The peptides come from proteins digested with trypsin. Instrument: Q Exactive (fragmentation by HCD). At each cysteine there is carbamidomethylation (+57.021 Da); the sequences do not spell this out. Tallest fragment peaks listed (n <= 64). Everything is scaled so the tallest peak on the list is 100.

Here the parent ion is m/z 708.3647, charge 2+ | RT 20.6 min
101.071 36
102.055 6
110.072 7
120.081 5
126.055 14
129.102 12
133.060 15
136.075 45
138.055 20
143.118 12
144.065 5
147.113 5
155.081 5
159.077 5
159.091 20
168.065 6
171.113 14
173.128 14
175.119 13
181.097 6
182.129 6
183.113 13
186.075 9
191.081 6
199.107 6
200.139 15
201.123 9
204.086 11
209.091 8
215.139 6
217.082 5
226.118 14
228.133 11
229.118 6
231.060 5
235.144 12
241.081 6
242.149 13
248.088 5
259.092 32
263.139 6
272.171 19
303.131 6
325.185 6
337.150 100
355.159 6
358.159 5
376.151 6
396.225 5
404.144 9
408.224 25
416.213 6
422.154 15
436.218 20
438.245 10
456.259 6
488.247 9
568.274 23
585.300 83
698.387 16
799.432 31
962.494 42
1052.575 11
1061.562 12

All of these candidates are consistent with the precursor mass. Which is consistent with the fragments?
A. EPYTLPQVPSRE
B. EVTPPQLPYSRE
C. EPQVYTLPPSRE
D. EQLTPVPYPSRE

C

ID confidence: 99%
Peak labels: 337.150 = b3-H2O | 585.300 = y5 | 136.075 = imm(Y) | 962.494 = y8 | 101.071 = imm(Q) | 799.432 = y7 | 568.274 = y5-NH3 | 436.218 = b4-H2O | 698.387 = y6 | 200.139 = internal QV-CO | 226.118 = internal PQ | 1061.562 = y9 | 235.144 = internal VY-CO | 228.133 = internal QV | 438.245 = internal PPSR | 488.247 = y4 | 209.091 = b2-H2O | 355.159 = b3 | 215.139 = internal TL | 102.055 = a1 | 325.185 = internal PQV | 199.107 = a2 | 263.139 = internal VY